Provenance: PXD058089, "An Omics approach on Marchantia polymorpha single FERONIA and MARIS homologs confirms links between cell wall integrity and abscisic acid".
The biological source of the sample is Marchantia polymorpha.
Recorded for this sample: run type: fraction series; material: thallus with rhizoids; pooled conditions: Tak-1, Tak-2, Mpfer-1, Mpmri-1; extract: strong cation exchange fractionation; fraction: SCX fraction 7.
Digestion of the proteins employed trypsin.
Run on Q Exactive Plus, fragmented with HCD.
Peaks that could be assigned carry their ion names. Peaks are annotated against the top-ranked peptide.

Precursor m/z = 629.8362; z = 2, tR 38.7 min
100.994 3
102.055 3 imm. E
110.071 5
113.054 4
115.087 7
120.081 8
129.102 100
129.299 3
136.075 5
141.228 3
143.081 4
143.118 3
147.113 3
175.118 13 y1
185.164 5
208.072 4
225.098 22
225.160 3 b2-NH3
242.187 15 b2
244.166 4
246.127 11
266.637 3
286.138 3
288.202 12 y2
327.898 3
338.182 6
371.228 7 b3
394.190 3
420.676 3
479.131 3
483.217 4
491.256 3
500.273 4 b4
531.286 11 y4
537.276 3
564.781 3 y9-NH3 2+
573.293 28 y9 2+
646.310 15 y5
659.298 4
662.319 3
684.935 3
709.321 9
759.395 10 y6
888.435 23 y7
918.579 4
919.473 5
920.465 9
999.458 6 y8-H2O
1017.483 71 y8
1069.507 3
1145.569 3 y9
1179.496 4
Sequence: LKEEIDNEIR (0.99)
Modified residues: none
Elemental formula: C53H91N15O20
Calculated monoisotopic mass: 1257.6565 Da
Error: +1.1 ppm
Share of listed intensity explained: 46%
Cleavages seen: 8 of 9
Species: Marchantia polymorpha